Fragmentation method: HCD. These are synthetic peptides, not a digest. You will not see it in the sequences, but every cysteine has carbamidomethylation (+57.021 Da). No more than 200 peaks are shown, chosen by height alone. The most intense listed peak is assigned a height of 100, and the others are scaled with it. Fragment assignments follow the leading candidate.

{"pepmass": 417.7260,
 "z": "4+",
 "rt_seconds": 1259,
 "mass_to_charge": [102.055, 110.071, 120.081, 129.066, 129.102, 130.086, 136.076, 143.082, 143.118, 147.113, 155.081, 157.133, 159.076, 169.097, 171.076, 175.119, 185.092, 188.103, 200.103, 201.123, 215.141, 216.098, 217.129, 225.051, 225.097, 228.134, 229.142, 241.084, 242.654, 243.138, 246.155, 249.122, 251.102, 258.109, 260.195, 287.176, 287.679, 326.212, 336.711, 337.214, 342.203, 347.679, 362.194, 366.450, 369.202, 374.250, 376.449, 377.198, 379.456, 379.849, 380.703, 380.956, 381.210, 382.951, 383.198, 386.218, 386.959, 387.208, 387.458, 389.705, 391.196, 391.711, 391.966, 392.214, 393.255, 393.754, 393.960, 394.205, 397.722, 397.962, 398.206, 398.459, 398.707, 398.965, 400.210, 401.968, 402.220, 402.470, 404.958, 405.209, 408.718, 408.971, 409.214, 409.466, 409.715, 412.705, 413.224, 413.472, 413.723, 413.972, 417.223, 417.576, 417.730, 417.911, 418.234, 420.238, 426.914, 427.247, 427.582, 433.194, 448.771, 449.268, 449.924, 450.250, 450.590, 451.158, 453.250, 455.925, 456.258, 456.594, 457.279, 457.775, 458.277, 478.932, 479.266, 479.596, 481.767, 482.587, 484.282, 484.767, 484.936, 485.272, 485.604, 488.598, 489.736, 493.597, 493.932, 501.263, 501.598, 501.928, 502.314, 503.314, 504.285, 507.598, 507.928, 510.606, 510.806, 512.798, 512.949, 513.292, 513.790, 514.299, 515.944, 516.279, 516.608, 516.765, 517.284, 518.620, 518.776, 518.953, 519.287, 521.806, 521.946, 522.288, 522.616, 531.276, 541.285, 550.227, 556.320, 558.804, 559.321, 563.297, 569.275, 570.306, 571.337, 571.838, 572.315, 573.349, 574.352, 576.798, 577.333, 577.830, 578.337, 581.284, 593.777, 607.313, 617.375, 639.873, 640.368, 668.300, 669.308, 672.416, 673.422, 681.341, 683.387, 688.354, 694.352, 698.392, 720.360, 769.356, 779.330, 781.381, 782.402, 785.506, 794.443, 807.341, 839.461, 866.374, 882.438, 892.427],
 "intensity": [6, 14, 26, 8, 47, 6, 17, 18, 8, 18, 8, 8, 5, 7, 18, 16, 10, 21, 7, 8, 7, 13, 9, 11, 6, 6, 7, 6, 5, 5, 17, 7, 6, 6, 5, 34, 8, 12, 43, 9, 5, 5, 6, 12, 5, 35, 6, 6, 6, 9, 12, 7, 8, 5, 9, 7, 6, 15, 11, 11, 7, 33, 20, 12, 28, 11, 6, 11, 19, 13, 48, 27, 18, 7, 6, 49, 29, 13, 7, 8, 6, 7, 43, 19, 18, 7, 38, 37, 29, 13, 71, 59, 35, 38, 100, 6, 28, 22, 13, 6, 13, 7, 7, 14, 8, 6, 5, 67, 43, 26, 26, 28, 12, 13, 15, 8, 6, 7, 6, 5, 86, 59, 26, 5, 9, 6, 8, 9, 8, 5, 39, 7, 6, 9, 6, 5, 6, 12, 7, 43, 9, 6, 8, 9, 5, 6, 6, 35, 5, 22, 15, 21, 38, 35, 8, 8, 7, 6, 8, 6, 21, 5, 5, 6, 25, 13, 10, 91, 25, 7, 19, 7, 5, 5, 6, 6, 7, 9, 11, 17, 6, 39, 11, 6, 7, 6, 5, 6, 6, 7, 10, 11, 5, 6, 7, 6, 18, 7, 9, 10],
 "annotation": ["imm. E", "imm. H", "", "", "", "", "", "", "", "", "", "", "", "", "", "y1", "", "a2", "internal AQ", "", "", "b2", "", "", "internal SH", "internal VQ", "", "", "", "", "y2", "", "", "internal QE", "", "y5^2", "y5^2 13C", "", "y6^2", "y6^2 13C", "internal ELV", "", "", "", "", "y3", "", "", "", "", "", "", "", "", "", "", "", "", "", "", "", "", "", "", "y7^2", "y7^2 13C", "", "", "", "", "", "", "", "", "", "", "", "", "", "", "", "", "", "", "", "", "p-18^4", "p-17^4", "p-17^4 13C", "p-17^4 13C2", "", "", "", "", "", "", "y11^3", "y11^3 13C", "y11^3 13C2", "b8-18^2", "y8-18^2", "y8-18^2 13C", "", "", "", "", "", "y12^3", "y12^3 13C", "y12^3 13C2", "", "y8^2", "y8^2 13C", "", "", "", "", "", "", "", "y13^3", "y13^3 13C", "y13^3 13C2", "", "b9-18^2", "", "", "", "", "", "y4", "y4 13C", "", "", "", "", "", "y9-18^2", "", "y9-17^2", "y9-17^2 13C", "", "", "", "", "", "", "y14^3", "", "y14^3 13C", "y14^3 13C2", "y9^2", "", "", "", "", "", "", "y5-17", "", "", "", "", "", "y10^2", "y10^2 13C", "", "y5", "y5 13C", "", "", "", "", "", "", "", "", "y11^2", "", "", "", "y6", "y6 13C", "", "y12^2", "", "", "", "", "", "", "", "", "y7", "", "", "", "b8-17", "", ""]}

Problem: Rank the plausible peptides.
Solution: NTSSHVQELVAQKAR (prob. 99%)